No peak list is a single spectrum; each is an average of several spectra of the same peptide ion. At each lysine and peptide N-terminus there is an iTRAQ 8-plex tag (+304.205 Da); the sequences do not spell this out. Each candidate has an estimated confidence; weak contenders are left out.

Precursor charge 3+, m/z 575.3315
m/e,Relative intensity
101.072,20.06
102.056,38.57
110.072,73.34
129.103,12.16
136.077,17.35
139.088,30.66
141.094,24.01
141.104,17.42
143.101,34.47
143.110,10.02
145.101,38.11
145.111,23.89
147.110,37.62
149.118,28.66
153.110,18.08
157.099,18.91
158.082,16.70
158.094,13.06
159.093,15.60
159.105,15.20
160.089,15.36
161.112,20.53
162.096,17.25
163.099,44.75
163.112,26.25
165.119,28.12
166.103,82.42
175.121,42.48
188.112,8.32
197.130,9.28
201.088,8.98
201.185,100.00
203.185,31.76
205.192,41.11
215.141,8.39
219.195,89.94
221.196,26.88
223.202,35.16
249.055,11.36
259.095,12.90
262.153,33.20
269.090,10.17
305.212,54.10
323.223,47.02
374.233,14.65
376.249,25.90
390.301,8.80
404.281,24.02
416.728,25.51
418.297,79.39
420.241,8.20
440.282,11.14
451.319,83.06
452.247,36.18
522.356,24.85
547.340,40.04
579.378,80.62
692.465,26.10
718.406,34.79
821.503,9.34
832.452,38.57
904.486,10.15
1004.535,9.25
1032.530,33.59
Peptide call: LEGNNAELGAK 99%
PTMs: only the fixed ones; Chemical formula: C60[13C]14H126N20[15N]2O24; Theoretical neutral mass: 1722.9726 Da; Backbone bonds with an ion: 9 of 10; Protein: Succinate--CoA ligase [ADP-forming] subunit beta (sucC, P0A836); Protein positions: 349-359
Matched peaks: imm E 102.056; tag ion 305.212; a1 390.301; b1 418.297; y1 451.319; y2 522.356; b2 547.340; y3 579.378; y4 692.465; b4 718.406; y5 821.503; b5 832.452; a7 1004.535; b7 1032.530

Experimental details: The sample was obtained from Escherichia coli. Fragmentation type: HCD.